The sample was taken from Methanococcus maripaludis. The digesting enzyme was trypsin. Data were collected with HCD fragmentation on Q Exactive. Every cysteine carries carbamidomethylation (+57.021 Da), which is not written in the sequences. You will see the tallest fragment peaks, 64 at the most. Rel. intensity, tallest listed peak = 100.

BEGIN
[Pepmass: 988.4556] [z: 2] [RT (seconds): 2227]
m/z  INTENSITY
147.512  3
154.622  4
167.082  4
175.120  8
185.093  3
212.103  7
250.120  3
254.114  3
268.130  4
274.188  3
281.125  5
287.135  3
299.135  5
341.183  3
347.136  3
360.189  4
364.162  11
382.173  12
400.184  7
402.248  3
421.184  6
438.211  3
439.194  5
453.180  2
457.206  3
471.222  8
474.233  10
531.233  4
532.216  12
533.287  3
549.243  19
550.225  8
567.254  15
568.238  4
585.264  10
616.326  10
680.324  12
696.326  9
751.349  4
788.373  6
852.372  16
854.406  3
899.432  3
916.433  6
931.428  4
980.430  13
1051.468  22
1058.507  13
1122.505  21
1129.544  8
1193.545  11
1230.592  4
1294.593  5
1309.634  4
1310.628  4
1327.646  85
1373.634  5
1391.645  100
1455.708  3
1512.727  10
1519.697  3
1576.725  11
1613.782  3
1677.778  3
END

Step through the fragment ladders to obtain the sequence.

The precursor's neutral mass is 1974.897 Da, given m/z 988.4556 and charge 2+.

y series from the C-terminal end, starting value H2O + H+ (19.018):
y1 175.120: +156.102 = R
y2 274.188: +99.068 = V
y3 402.248: +128.060 = Q
y4 533.287: +131.039 = M
y5 680.324: +147.037 = M(+15.99)
y7 852.372: +172.048 = a gap that may be D + G (this step gives no order)
y8 980.430: +128.058 = Q
y9 1051.468: +71.038 = A
y10 1122.505: +71.037 = A
y11 1193.545: +71.040 = A
y12 1294.593: +101.048 = T
y13 1391.645: +97.052 = P
y14 1519.697: +128.052 = Q
y15 1576.725: +57.028 = G
y16 1677.778: +101.053 = T
From the end of the y ladder to the whole peptide (MH+): 298.13 = a gap, not read here

b-ion ladder, read starting at the N-terminus, from a single proton (1.007):
b ion 212.103: +211.096 = a gap that may be N + P (this step gives no order)
b ion 299.135: +87.032 = S
b ion 400.184: +101.049 = T
b ion 457.206: +57.022 = G
b ion 585.264: +128.058 = Q
b ion 854.406: +269.142 = a gap, not read here

The steps fix <gap 211.096>STGQPTAAAQ<gap 172.048>M[+15.9949]MQVR, where a mass stands for residues that they leave open.

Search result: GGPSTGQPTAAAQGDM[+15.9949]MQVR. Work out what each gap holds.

GGP weighs 211.096, for the gap of 211.096.
GD weighs 172.048, for the gap of 172.048.
Its calculated mass is 1974.889 Da, and the precursor gives 1974.897.

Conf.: 90%
Next best: GGPSTGQPTAAAQGDMM[+15.9949]QVR 5%
Peaks accounted for, assuming the first: 175.12 -> y1, 274.19 -> y2, 402.25 -> y3, 533.29 -> y4, 680.32 -> y5, 852.37 -> y7, 980.43 -> y8, 1051.47 -> y9, 1122.51 -> y10, 1193.55 -> y11, 1294.59 -> y12, 1391.65 -> y13, 696.33 -> y13++, 1519.70 -> y14, 1576.73 -> y15, 1677.78 -> y16, 931.43 -> y18++, 212.10 -> b3, 299.14 -> b4, 400.18 -> b5, 457.21 -> b6, 585.26 -> b7, 854.41 -> b10, 616.33 -> y5-CH4SO, 788.37 -> y7-CH4SO, 916.43 -> y8-CH4SO, 1058.51 -> y10-CH4SO, 1129.54 -> y11-CH4SO, 1230.59 -> y12-CH4SO, 1327.65 -> y13-CH4SO, 1373.63 -> y13-H2O, 1455.71 -> y14-CH4SO, 751.35 -> y14-H2O++, 1512.73 -> y15-CH4SO, 1613.78 -> y16-CH4SO, 899.43 -> y18-CH4SO++, 281.13 -> b4-H2O, 382.17 -> b5-H2O, 439.19 -> b6-H2O, 567.25 -> b7-H2O, 568.24 -> b7-NH3, 167.08 -> int PS-H2O, 185.09 -> int PS, 287.14 -> int TGQ, 341.18 -> int PTAA, 471.22 -> int PSTGQ